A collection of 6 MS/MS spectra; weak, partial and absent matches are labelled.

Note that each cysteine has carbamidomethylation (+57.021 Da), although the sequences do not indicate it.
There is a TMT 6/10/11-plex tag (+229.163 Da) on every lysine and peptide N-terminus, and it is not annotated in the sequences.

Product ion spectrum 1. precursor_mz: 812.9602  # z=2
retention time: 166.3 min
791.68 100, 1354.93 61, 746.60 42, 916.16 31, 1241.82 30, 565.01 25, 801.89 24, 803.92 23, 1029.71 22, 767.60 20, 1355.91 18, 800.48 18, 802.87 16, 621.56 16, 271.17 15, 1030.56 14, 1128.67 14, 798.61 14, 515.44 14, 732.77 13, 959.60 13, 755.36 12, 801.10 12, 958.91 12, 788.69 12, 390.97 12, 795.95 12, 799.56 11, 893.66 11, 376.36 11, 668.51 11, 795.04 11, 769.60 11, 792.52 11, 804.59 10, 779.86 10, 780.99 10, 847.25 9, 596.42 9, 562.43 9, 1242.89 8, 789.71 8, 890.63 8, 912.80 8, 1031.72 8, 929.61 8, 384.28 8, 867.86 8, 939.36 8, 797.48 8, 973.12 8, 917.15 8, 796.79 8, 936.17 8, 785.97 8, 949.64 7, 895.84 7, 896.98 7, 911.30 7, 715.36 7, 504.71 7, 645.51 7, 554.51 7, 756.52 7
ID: DLPIVFDVLIHD (confidence 0.99)
Backbone bonds with an ion: 7 of 11
Termini: one end was not made by the enzyme
Annotation: 1354.93 b10; 746.60 b11(2+); 1241.82 b9; 803.92 precursor-H2O(2+); 1029.71 b7; 767.60 b5; 1355.91 b10 iso1; 271.17 y2; 1030.56 b7 iso1; 1128.67 b8; 668.51 b4; 596.42 y5; 1242.89 b9 iso1; 384.28 y3

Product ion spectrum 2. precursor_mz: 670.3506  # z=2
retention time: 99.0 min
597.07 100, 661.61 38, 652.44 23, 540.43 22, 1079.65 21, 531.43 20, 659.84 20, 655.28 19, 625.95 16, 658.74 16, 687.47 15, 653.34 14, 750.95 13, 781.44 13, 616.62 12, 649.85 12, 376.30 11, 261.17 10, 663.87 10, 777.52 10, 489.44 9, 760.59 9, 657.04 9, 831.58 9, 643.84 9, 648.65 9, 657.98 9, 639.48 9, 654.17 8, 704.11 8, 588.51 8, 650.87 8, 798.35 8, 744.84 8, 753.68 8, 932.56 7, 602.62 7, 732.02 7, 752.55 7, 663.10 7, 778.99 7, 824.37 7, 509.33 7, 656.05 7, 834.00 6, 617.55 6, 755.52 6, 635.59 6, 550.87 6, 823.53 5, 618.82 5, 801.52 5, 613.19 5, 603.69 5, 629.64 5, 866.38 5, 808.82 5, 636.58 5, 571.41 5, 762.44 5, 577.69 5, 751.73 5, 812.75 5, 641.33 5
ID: GTEAVGSTFLE (confidence 0.99)
Backbone bonds with an ion: 6 of 10
Termini: one end was not made by the enzyme
Annotation: 661.61 precursor-H2O(2+); 1079.65 b9; 687.47 b5; 653.34 y6; 261.17 y2; 489.44 a3; 831.58 b7; 588.51 b4; 932.56 b8; 752.55 y7; 509.33 y4; 823.53 y8

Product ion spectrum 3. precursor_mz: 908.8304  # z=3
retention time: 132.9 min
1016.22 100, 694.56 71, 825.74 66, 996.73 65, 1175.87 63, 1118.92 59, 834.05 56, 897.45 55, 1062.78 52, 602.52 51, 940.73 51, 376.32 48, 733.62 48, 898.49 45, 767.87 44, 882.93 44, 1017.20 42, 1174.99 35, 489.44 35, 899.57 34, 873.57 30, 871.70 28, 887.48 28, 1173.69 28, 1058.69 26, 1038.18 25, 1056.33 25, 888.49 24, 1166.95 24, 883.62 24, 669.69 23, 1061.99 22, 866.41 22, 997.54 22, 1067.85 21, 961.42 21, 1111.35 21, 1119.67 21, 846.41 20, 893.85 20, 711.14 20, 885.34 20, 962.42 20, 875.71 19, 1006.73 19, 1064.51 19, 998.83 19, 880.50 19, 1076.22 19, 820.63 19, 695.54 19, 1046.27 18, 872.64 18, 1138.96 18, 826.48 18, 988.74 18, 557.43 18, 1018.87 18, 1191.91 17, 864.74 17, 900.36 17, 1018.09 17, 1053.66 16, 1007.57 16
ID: IITHPNFNGNTLDN(-nh3)DIMLIK (confidence 0.35) / IITHPN(-nh3)FNGNTLDNDIMLIK (confidence 0.25) / IITHPNFNGN(-nh3)TLDNDIMLIK (confidence 0.15) / IITHPNFN(-nh3)GNTLDNDIMLIK (confidence 0.15)
Positional isomers that this scan does not fully resolve.
Annotation under the best match: 1016.22 y16(2+); 694.56 b4 or y10(2+); 996.73 b16(2+); 1118.92 b18(2+); 834.05 b13(2+); 602.52 y3; 376.32 y1; 733.62 y4; 882.93 b14(2+); 1174.99 b19(2+); 489.44 y2; 1173.69 y8; 1058.69 y7; 669.69 b10(2+); 711.14 b11-H2O(2+); 557.43 b3; 1191.91 y19(2+)

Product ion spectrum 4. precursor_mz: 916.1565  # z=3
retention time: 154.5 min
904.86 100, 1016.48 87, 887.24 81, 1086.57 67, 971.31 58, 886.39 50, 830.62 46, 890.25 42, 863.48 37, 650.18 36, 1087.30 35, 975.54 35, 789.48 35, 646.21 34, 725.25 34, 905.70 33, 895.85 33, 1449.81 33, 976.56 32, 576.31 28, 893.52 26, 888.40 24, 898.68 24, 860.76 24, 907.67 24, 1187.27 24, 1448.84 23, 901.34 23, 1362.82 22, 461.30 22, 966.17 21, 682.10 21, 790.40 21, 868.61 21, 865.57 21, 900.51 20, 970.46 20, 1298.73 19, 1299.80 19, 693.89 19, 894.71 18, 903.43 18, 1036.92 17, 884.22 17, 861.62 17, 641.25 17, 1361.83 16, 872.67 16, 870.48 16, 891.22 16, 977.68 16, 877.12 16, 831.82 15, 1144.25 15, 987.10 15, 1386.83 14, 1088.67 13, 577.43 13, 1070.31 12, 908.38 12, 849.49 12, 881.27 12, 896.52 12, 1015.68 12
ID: LNVTSTW(diox)NLASPLLSVNVDGTQR (confidence 0.25)
Annotation: 1086.57 b18(2+); 886.39 b14(2+); 650.18 y12(2+); 975.54 y9; 789.48 y7; 725.25 b11(2+); 576.31 y5; 1448.84 b11; 461.30 y4; 790.40 y7 iso1; 1298.73 y12; 1299.80 y12 iso1; 1361.83 b10; 870.48 y8-H2O; 1088.67 y10; 577.43 y5 iso1

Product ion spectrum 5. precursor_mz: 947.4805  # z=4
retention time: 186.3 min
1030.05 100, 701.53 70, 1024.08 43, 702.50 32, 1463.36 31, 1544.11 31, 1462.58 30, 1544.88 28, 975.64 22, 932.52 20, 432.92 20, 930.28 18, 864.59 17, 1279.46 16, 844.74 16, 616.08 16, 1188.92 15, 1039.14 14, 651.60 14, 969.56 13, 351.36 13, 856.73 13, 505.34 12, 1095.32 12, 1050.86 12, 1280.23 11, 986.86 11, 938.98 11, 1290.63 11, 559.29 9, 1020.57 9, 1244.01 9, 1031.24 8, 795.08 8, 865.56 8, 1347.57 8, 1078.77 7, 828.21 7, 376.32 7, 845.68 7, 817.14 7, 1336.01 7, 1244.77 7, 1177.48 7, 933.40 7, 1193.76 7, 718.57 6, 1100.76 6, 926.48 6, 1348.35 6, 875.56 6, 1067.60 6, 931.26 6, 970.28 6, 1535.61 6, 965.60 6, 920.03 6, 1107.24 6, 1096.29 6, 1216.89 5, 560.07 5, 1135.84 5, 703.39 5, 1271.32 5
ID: AFAGDIANQLATDAVQIFGGYGFNTEYPVEK plus a sodium ion in place of a proton (+21.982 Da), site not determined (confidence 0.90)
Annotation: 701.53 y4; 702.50 y4 iso1; 1544.11 b27(2+); 1462.58 b26(2+); 432.92 y5(2+); 930.28 y14(2+); 864.59 y5; 1279.46 b23(2+) or y21(2+); 844.74 b15(2+); 616.08 y8(2+) or b10(2+); 651.60 b11(2+); 351.36 y4(2+); 856.73 y13(2+); 505.34 y2; 1050.86 y16(2+); 986.86 y15(2+); 1244.01 y20(2+); 795.08 b14(2+); 865.56 y5 iso1; 828.21 y12(2+); 376.32 y1; 1177.48 b21(2+); 875.56 b7; 1135.84 y18(2+)

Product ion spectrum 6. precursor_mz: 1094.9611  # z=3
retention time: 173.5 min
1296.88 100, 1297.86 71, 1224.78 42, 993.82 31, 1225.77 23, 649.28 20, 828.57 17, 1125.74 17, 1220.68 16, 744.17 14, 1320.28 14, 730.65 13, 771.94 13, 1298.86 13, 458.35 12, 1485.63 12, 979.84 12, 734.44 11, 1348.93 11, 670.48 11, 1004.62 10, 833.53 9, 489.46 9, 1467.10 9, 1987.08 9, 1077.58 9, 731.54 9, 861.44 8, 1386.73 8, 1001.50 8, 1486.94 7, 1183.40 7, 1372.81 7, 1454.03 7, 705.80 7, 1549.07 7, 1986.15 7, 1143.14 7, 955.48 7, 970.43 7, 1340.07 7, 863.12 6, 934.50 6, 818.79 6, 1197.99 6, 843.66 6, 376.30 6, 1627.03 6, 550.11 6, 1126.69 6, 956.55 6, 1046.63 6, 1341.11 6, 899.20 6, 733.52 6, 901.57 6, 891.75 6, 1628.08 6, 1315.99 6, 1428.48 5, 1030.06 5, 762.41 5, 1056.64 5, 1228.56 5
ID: DIPN(deam)GATLLVGGFGLCGIPENLIGALLK via the M+1 peak (confidence 0.90)
Backbone bonds with an ion: 14 of 27
Annotation: 1296.88 y10; 1297.86 y10 iso1; 1224.78 b10; 993.82 b18(2+); 1225.77 b10 iso1; 649.28 y10(2+); 828.57 b15(2+); 1125.74 b9; 730.65 y5; 771.94 b14(2+); 458.35 b2; 670.48 b4; 489.46 y2; 1467.10 y12; 1987.08 b18 iso1; 1001.50 y17(2+); 1183.40 y21-H2O(2+); 1454.03 b27(2+); 1986.15 b18; 843.66 y6; 376.30 y1; 1627.03 y13; 1126.69 b9 iso1; 899.20 y15(2+); 1628.08 y13 iso1

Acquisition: organism=Mus musculus. Recorded for this sample: strain: RAW 264.7; material: macrophage cells; extract: streptavidin enrichment of probe-crosslinked proteins. The enzyme used for digestion was trypsin. Fragmented using CID. Fragment tolerance: 0.5 m/z.